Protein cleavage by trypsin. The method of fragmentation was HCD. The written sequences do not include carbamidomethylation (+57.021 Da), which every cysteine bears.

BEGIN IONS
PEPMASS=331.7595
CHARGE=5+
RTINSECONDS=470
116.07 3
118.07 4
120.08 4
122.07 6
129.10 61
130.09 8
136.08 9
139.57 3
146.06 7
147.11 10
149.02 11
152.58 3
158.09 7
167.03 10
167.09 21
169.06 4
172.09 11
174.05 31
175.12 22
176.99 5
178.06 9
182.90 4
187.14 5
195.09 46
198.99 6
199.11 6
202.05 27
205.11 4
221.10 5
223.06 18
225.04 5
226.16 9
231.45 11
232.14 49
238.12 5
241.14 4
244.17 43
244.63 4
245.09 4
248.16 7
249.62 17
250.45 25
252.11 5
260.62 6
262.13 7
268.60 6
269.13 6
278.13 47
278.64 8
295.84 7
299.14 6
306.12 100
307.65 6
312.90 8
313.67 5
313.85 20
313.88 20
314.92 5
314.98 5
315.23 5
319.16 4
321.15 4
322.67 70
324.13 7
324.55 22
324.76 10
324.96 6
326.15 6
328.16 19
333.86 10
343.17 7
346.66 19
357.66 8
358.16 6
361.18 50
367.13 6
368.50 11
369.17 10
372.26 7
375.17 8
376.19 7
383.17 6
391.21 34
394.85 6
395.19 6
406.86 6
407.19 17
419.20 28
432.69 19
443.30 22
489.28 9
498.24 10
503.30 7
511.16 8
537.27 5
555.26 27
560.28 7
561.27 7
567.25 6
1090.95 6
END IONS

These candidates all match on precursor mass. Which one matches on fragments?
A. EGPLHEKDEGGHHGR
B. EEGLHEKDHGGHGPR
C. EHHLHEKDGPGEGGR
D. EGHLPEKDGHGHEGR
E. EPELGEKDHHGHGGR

D = EGHLPEKDGHGHEGR.

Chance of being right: 99%
Explained peaks:
ion	m/z
y1-17	158.09
b2-18	169.06
y3-18^2+	172.09
y1	175.12
y6^3+	231.45
y2	232.14
y4^2+	249.62
y7^3+	250.45
internal-GHG	252.11
y5-18^2+	269.13
b3-18	306.12
b3	324.13
prec-18^5+	328.16
y3-18	343.17
y6^2+	346.66
y3	361.18
internal-DGHG	367.13
y7^2+	375.17
y11^3+	406.86
b4-18	419.20
y8^2+	432.69
y4	498.24
y5	555.26